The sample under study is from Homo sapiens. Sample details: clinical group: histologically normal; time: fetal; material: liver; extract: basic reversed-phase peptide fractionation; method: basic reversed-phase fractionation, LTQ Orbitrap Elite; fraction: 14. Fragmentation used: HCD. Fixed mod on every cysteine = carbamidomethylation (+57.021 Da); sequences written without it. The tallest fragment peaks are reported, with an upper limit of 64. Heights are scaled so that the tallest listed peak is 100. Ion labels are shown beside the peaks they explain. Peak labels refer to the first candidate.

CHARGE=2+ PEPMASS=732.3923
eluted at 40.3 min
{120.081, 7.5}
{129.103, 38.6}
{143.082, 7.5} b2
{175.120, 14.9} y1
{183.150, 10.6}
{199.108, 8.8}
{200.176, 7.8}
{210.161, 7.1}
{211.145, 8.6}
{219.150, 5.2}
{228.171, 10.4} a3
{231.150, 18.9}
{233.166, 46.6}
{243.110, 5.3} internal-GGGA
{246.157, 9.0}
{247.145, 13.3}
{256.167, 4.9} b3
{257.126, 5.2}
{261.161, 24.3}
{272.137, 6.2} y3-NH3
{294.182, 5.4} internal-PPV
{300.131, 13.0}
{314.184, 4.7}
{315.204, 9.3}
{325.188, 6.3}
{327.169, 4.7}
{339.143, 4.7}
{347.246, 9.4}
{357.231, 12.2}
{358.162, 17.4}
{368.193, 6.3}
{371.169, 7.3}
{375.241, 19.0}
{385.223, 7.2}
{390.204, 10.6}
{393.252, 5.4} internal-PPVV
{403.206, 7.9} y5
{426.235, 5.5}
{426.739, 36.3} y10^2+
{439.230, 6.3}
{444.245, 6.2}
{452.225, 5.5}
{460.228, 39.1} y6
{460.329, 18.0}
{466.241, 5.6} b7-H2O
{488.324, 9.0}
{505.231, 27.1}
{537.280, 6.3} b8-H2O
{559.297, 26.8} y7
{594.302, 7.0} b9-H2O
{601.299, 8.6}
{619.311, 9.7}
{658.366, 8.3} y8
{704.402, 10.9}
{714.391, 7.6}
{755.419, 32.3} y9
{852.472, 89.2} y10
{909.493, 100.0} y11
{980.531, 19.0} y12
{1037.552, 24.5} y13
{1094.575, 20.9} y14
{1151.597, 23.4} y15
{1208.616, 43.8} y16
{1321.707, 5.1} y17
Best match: AALGGGGAGPPVVGGGGGR
Probability: 99%
Alternative assignments: n/a
Molecular formula: C61H102N22O20 | Backbone bonds with an ion: 14 of 18